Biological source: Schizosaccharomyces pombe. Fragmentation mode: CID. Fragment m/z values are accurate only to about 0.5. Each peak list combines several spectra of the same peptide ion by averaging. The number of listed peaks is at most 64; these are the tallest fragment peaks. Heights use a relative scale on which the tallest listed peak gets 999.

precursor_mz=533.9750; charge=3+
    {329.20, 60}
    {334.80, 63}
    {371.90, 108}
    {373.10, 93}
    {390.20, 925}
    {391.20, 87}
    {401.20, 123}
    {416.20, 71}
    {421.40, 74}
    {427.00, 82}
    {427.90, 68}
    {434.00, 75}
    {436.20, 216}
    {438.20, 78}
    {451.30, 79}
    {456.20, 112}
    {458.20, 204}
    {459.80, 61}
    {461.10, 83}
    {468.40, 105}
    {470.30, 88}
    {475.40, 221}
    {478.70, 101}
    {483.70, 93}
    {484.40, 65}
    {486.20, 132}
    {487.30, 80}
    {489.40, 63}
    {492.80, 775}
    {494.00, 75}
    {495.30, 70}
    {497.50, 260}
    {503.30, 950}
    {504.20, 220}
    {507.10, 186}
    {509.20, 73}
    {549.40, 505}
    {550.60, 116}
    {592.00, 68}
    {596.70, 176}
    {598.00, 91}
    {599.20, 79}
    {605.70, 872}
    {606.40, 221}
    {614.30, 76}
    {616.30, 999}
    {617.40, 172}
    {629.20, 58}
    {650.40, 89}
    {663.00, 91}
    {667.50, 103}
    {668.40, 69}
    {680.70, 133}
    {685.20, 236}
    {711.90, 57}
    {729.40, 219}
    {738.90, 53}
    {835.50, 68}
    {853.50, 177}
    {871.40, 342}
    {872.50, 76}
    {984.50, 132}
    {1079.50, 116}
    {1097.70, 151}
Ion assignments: y3 (390.20), y4 (503.30), y5 (616.30), y6 (729.40), y7(2+) (458.20), b4 (456.20), b6 (614.30), b7 (685.20), b8 (871.40), b8(2+) (436.20), b9 (984.50), b9(2+) (492.80), b10 (1097.70), b10(2+) (549.40), b11(2+) (605.70), b12(2+) (663.00), y4-NH3 (486.20), b4-H2O (438.20), b9-H2O(2+) (483.70), y3 iso1 (391.20), y4 iso1 (504.20), y5 iso1 (617.40), b8 iso1 (872.50)
First choice: IQTLSAAWLLLNEK, probability 99%
Mods: none
Calculated mass: 1598.9032 Da
Matched intensity: 65%
Backbone bonds with an ion: 8 of 13
Protein match: Uncharacterized helicase C694.02 (SPAC694.02, Q9P7T8)
Position in protein: 244-257
Organism: Schizosaccharomyces pombe
Residues whose order the peaks leave open: I1-L4, S5-A6, E13-K14